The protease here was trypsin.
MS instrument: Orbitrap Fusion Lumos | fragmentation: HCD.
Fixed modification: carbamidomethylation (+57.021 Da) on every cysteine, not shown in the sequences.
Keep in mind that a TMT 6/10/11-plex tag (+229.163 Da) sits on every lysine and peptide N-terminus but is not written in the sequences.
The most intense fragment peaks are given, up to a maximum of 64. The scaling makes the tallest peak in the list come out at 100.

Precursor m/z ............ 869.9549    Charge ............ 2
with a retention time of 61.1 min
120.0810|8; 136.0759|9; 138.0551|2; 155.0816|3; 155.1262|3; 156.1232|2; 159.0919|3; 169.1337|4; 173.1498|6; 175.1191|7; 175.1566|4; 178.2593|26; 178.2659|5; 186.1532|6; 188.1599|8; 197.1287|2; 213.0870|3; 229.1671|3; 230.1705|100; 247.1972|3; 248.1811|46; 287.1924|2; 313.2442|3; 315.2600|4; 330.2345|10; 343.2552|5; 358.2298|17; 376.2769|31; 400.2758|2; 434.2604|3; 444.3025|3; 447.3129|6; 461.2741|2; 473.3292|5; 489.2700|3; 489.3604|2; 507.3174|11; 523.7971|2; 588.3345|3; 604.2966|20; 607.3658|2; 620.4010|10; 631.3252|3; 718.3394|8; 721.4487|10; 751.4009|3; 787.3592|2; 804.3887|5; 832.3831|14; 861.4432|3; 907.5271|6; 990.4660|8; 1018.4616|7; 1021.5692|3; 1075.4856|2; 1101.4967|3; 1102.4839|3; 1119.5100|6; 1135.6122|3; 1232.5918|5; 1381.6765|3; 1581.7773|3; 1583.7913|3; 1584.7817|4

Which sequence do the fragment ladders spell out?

Precursor: m/z 869.9549; charge: 2+; neutral mass: 1737.895 Da.

y series read C-terminus first; origin at water plus a proton (19.018):
y1 376.2769: +357.2591 = K(+229.16)
y2 507.3174: +131.0405 = M
y3 620.4010: +113.0836 = L/I
y4 721.4487: +101.0477 = T
y5 907.5271: +186.0784 = W
y6 1021.5692: +114.0421 = N
y7 1135.6122: +114.0430 = N
y9 1381.6765: +246.0643 = tentatively D + M, order unknown
The whole peptide (MH+) lies 357.23 above the last y ion, matching Q with the terminal +229.16

b series, read from the N-terminus, beginning at a proton (1.007):
b1 358.2298: +357.2225 = Q with the terminal +229.16
b2 489.2700: +131.0402 = M
b3 604.2966: +115.0266 = D
b4 718.3394: +114.0428 = N
b5 832.3831: +114.0437 = N
b6 1018.4616: +186.0785 = W
b7 1119.5100: +101.0484 = T
b8 1232.5918: +113.0818 = L/I
From the final b ion to the full peptide (MH+, water subtracted): 488.30 = tentatively K(+229.16) + M, order unknown

Sequence matched: QMDNNWTLMK (theoretical mass 1737.895 Da). The masses do not tell L from I, so that choice is not read from the ladders.

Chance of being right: 0.99
Fragment ions: 230.1705 -> cleaved tag, 376.2769 -> y1+, 604.2966 -> b3+, 358.2298 -> b1+, 832.3831 -> b5+, 507.3174 -> y2+, 721.4487 -> y4+, 330.2345 -> a1+, 620.4010 -> y3+, 990.4660 -> a6+, 718.3394 -> b4+, 1018.4616 -> b6+, 1119.5100 -> b7+, 907.5271 -> y5+, 1232.5918 -> b8+, 804.3887 -> a5+, 489.2700 -> b2+, 861.4432 -> prec-NH3++, 1135.6122 -> y7+, 1101.4967 -> b7-H2O+, 159.0919 -> W immonium, 1021.5692 -> y6+, 1102.4839 -> b7-NH3+, 1381.6765 -> y9+, 461.2741 -> a2+